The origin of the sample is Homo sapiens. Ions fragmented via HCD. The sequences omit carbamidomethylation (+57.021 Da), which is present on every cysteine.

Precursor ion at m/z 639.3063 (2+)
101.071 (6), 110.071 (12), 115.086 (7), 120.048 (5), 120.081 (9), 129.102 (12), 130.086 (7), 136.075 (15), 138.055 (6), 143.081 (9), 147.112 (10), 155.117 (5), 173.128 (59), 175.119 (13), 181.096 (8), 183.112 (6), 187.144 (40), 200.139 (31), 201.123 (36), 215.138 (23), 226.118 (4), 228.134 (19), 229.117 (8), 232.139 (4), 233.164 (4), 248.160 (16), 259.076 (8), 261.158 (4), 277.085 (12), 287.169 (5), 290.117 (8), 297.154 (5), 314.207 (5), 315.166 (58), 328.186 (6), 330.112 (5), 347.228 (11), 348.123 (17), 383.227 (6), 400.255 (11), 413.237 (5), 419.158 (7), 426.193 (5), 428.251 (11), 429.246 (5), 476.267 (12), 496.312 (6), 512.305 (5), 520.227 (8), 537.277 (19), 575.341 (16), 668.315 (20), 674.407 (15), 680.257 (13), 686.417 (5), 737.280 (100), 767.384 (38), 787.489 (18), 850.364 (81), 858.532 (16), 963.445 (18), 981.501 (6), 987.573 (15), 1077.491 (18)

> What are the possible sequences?
SLNILGCCQGR
Reliability: very strong

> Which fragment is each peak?
175.119: y1
232.139: y2
520.227: y4
680.257: y5
737.280: y6
850.364: y7
963.445: y8
1077.491: y9
201.123: b2
315.166: b3
428.251: b4
183.112: b2-H2O
297.154: b3-H2O
173.128: a2
287.169: a3
400.255: a4
200.139: internal-LN-CO
228.134: internal-LN
101.071: imm(Q)